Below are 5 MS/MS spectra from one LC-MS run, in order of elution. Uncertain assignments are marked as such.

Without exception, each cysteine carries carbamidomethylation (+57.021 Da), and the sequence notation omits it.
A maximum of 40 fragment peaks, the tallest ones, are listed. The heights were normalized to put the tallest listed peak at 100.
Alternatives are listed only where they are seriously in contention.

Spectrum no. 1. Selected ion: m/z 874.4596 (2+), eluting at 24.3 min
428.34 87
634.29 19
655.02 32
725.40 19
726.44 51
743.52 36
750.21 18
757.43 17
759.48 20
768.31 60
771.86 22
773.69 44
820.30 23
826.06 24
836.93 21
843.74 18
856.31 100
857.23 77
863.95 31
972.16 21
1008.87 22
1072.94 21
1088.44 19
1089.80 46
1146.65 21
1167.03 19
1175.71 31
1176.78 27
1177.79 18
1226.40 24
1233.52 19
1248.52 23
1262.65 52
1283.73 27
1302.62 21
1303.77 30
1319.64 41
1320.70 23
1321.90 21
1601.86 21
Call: IVSNASSTTNCLAPLAK isolated at M+1 (confidence 90%)
Modified residues: only the fixed ones; Calculated mass: 1745.8982 Da; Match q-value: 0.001; From protein: glyceraldehyde-3-phosphate dehydrogenase (phosphorylating) (A0ABK0L5J2); Species: Rattus norvegicus; Residues the ladder does not order: I1-V2, S3-A5, T8-L12, P14-K17
Annotation: 428.34: y4; 1088.44: y10; 1175.71: y11; 1262.65: y12; 768.31: y15^2; 1248.52: b12; 1319.64: b13; 1302.62: b13-17; 1176.78: y11 isotope; 1320.70: b13 isotope

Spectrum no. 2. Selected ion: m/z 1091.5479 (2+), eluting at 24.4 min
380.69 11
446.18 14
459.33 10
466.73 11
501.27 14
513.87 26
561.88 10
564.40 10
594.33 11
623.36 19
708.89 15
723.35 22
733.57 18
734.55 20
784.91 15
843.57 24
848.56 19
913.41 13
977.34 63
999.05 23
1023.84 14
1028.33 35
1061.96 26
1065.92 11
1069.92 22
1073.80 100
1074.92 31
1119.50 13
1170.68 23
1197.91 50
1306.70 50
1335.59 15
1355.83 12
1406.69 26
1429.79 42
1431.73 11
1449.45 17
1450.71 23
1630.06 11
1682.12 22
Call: EKGADYLVTEVEN(deam)GGSLGSKK (confidence 80%)
Annotation: 733.57: y8; 848.56: y9; 1306.70: y13; 1682.12: y16; 501.27: b5; 1431.73: b13-18; 594.33: y12-18^2 or b11-18^2; 977.34: y10 or b9

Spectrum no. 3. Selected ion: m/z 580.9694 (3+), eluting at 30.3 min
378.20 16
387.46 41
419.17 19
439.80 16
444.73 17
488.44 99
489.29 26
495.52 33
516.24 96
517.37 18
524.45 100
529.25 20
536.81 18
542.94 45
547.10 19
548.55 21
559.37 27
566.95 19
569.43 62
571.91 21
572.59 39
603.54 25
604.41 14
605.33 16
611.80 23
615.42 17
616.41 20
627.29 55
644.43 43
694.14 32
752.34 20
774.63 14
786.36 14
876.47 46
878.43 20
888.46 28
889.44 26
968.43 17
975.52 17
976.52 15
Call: DREGFFTN(deam)GLTLGGKK (confidence 55%)
Annotation: 603.54: y6; 387.46: y8^2; 888.46: y9; 444.73: y9^2; 495.52: y10^2; 542.94: y15^3; 605.33: b5; 752.34: b6; 968.43: b8

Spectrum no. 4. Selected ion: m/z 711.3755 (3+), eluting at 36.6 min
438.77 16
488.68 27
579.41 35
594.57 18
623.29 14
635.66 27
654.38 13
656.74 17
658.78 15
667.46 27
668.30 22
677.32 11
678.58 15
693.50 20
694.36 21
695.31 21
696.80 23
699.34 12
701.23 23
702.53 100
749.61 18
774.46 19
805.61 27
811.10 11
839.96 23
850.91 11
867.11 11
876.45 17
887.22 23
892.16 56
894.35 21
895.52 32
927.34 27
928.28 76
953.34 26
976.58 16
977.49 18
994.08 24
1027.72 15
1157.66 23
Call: M(ox)MAN(deam)GILKVPAINVNDSVTK (confidence 15%); MM(ox)AN(deam)GILKVPAINVNDSVTK (confidence 15%)
These differ only in where the modification sits.
Annotation under the best match: 1157.66: y11; 579.41: y11^2; 749.61: y14^2; 892.16: y17^2; 438.77: b8^2 or y8^2; 876.45: y8 or b8

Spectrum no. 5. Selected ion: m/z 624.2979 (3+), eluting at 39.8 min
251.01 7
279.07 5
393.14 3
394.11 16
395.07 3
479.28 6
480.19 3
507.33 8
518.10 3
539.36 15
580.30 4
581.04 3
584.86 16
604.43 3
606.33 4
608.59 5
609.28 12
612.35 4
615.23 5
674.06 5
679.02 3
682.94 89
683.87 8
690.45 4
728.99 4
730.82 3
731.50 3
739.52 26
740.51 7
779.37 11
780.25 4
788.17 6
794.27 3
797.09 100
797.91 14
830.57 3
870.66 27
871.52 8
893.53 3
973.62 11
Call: MFDLN(deam)GDGKLGLSEMSR (confidence 85%)
Modified residues: deamidation on N5; Calculated mass: 1869.8601 Da; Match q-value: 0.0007; From protein: Calretinin (Calb2, P47728); Species: Rattus norvegicus; Residues the ladder does not order: N5-D7, G8-L10, G11-L12, S13-E14, M15-R17
Annotation: 393.14: y3; 609.28: y5; 779.37: y7; 539.36: y10^2; 682.94: y13^2; 739.52: y14^2; 797.09: y15^2; 870.66: y16^2; 279.07: b2; 394.11: b3; 507.33: b4; 794.27: b7; 479.28: a4; 395.07: b3 isotope; 780.25: y7 isotope

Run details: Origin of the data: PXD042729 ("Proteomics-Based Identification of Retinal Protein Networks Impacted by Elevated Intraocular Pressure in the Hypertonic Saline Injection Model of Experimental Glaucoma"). The sample analysed here came from Rattus norvegicus. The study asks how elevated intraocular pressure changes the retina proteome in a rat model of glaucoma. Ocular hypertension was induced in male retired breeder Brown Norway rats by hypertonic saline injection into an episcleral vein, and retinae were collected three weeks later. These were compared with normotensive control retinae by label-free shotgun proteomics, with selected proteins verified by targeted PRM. Experimental condition: strain: Brown Norway; material: retina; health: ocular hypertension; treatment: hypertonic saline episcleral vein injection; time: 3 weeks after ocular hypertension. Cleavage enzyme: trypsin. The instrument was LTQ Orbitrap Velos. Fragment tolerance: 0.5 m/z.